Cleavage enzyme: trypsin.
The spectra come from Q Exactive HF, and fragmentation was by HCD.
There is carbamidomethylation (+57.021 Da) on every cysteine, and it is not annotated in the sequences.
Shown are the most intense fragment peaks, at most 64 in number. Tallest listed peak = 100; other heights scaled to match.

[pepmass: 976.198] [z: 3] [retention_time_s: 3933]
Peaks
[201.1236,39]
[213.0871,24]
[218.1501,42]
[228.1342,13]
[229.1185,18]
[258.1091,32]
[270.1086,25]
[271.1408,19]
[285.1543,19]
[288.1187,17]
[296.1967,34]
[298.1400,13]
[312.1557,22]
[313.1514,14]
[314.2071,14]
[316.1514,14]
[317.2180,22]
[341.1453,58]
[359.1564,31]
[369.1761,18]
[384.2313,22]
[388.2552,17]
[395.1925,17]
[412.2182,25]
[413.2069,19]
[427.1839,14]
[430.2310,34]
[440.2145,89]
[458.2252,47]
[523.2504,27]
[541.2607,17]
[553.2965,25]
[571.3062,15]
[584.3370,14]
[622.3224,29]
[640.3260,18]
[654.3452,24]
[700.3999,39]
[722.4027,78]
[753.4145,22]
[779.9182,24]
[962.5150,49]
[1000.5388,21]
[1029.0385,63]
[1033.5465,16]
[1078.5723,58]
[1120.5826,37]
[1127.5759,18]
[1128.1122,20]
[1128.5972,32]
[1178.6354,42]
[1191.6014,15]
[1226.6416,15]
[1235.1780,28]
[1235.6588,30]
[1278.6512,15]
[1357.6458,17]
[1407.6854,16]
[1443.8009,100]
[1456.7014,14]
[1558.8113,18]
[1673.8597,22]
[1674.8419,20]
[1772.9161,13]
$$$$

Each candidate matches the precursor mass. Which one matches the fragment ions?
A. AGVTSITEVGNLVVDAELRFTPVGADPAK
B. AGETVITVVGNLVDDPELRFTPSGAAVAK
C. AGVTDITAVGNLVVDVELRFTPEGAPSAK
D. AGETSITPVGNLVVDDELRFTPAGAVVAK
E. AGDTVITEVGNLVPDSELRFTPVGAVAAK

B; AGETVITVVGNLVDDPELRFTPSGAAVAK. In terms of matched b and y ions, the counts are 3 for A, 20 for B, 2 for C, 4 for D and 2 for E.

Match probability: 90%
Peak assignments: 201.12 = y2-NH3, 213.09 = internal-DP, 218.15 = y2, 228.13 = internal-NL, 258.11 = b3, 270.11 = internal-GET-H2O, 271.14 = internal-VGN, 285.15 = internal-GNL, 288.12 = internal-GET, 296.20 = internal-TVI-H2O, 313.15 = internal-PSGA, 314.21 = internal-TVI, 317.22 = y3, 341.15 = b4-H2O, 359.16 = b4, 388.26 = y4, 427.18 = internal-VDDP, 430.23 = a5, 440.21 = b5-H2O, 458.23 = b5, 553.30 = b6-H2O, 571.31 = b6, 654.35 = b7-H2O, 700.40 = y8, 722.40 = y14++, 753.41 = b8-H2O, 779.92 = y15++, 1000.54 = y19++, 1029.04 = y20++, 1078.57 = y21++, 1128.11 = y22++, 1178.64 = y23++, 1226.64 = y24-NH3++, 1235.18 = y24++, 1443.80 = y14, 1558.81 = y15, 1673.86 = y16, 1772.92 = y17